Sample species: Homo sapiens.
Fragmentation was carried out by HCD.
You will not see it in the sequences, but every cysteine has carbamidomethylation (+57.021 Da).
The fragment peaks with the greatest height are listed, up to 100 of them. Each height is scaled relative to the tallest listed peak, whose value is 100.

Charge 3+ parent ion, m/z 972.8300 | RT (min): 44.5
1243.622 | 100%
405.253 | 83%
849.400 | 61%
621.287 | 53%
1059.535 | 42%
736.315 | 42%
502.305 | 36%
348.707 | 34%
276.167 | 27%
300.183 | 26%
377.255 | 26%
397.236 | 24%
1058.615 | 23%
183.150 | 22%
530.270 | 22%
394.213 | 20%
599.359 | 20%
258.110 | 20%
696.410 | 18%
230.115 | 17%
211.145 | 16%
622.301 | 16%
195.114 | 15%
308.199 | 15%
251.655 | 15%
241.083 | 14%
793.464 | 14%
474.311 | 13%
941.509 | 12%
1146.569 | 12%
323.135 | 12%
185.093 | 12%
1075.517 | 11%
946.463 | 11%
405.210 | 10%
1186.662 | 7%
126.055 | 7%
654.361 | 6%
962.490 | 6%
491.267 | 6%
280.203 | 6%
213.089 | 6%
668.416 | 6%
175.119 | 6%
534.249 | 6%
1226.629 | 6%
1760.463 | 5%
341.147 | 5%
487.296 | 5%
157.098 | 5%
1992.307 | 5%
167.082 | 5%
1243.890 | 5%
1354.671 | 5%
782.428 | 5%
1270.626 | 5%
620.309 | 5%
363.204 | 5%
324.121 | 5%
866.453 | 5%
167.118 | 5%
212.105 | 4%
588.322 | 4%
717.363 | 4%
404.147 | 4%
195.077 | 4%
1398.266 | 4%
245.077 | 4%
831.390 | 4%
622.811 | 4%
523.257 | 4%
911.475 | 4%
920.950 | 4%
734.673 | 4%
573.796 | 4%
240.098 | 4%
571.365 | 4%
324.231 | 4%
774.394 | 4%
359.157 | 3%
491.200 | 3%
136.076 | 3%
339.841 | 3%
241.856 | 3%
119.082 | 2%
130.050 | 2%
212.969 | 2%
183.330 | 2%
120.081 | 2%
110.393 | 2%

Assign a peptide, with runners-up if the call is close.
PPPLPPPPPPAQETQEPSPILDSEETR 99%

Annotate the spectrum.
int. PS-CO 157.098
int. PS-H2O 167.082
a2 167.118
y1 175.119
int. PL-CO 183.150
int. PS 185.093
b2 195.114
int. PL 211.145
int. TQ-H2O 212.105
int. TQ 230.115
int. QE-H2O 240.098
int. QE 258.110
y2 276.167
int. PPL 308.199
int. PIL 324.231
int. QET-H2O 341.147
int. QET 359.157
int. PPPA 363.204
a4 377.255
int. PPAQ 394.213
y3 405.210
b4 405.253
a5 474.311
int. PPPAQ 491.267
b5 502.305
y9^2 530.270
y4 534.249
a6 571.365
b6 599.359
int. PPPAQE 620.309
y5 621.287
a7 668.416
b7 696.410
y6 736.315
b8 793.464
y7-H2O 831.390
y7 849.400
y8 962.490
b11 1058.615
y9 1059.535
y10 1146.569
b12 1186.662
y11 1243.622

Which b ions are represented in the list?
b2, b4, b5, b6, b7, b8, b11 and b12.

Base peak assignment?
The peak at m/z 1243.622 is the ion y11, which here means the last 11 residues (PSPILDSEETR), charge 1+.